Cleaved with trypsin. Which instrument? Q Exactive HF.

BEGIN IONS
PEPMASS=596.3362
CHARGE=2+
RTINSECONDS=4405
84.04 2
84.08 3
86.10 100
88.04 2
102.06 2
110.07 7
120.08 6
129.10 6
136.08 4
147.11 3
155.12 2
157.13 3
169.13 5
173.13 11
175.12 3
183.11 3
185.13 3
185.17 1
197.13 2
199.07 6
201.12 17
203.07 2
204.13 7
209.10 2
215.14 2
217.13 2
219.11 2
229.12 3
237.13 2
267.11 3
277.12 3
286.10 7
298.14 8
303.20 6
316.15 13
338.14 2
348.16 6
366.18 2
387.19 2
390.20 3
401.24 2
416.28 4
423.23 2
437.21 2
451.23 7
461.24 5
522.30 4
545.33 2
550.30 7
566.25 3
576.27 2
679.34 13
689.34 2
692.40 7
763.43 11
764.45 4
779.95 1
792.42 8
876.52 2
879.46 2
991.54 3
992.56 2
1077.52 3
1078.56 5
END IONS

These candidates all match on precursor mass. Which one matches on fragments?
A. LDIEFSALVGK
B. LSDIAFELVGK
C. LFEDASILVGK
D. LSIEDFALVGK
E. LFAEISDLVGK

Choice B (LSDIAFELVGK). Matched b and y fragment ions: 6 for A, 11 for B, 7 for C, 7 for D and 6 for E.

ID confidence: secure, 99%
Ion assignments: 84.04 -> E-H2O immonium, 84.08 -> K-NH3 immonium, 86.10 -> L/I immonium, 88.04 -> D immonium, 102.06 -> E immonium, 120.08 -> F immonium, 129.10 -> y1-H2O, 147.11 -> y1, 157.13 -> IA-CO internal, 173.13 -> a2, 183.11 -> b2-H2O, 185.13 -> IA internal, 201.12 -> b2, 203.07 -> SD internal, 204.13 -> y2, 219.11 -> AF internal, 229.12 -> DI internal, 277.12 -> FE internal, 298.14 -> b3-H2O, 303.20 -> y3, 316.15 -> b3, 348.16 -> AFE internal, 387.19 -> SDIA internal, 390.20 -> FEL internal, 416.28 -> y4, 461.24 -> IAFE internal, 545.33 -> y5, 692.40 -> y6, 763.43 -> y7, 876.52 -> y8, 991.54 -> y9